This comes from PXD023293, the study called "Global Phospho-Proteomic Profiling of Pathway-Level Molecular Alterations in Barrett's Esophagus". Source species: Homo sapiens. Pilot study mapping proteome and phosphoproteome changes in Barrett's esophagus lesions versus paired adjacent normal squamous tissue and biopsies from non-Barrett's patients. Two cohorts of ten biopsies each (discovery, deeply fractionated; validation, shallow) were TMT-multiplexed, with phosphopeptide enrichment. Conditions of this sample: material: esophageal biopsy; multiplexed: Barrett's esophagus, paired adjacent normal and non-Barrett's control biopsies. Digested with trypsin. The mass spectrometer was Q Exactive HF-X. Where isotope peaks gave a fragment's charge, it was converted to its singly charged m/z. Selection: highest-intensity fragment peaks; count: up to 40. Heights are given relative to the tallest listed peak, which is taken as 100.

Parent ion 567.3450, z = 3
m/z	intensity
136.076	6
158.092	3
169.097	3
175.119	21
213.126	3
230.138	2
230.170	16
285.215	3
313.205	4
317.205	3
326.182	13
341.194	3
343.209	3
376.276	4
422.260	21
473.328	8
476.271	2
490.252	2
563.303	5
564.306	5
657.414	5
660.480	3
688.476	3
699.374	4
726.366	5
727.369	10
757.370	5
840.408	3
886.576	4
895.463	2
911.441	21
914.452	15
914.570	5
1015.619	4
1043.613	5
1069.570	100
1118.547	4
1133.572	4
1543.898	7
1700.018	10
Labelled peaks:
- 230.17: tag ion
- 376.28: y1
- 473.33: y2
- 657.41: y4
- 660.48: a2
- 688.48: b2
- 886.58: a4
- 914.57: b4
- 1015.62: a5
- 1043.61: b5
- 1700.02: precursor
Best candidate: (tmt)-K(tmt)TPEEPSPK(tmt)
ID confidence: fairly confident, 90%
Competing matches: none
Theoretical neutral mass: 1699.0125 Da | Backbone bonds with an ion: 5 of 8 | Protein match: GDP-fucose transporter 1 (SLC35C1, Q96A29) | Protein's organism: Homo sapiens | Residues the ladder does not order: K1-T2, P3-E4, P6-S7